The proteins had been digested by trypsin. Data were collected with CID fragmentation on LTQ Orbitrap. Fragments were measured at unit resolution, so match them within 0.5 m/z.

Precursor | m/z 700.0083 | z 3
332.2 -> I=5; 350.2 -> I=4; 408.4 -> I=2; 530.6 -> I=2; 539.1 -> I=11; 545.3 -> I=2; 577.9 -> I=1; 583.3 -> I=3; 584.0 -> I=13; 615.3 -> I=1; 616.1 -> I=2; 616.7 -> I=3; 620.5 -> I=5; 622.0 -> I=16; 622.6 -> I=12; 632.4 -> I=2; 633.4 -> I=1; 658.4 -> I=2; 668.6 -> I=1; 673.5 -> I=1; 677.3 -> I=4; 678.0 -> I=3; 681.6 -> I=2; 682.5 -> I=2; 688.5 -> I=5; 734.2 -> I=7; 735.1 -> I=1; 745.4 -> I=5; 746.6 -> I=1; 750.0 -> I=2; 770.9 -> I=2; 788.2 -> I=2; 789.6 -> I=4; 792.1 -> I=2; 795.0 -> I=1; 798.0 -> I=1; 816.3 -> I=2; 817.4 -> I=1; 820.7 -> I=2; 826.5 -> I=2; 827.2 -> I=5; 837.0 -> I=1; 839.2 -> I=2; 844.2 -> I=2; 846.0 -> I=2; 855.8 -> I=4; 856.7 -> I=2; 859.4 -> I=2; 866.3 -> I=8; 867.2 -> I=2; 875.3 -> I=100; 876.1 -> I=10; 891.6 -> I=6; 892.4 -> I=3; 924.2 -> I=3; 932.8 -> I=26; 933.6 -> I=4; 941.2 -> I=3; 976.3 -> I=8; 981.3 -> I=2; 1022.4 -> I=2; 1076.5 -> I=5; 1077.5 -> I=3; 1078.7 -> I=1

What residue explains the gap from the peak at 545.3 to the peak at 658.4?
The observed gap, 113.1, agrees with the residue mass of leucine or isoleucine (L/I), 113.1.

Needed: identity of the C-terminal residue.
Residue: lysine (K).

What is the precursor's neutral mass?
The calculation (m/z − 1.00728) × 3 returns 2097.003 Da.

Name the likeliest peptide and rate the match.
FSDPGQLNYPSFSIHFGGK 0.99

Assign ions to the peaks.
332.2 [b3-H2O+]; 350.2 [b3+]; 539.1 [y10++]; 545.3 [y5+]; 584.0 [y16+++]; 620.5 [y11++]; 622.0 [y17+++]; 632.4 [b6+]; 633.4 [b6+ iso1]; 658.4 [y6+]; 826.5 [y15++]; 846.0 [b15++]; 875.3 [y16++]; 932.8 [y17++]; 976.3 [y18++ or b18++]; 1022.4 [b9+]; 1076.5 [y10+]; 1077.5 [y10+ iso1]

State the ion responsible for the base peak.
mz=875.3; ion=y16++; description=the last 16 residues (PGQLNYPSFSIHFGGK), charge 2+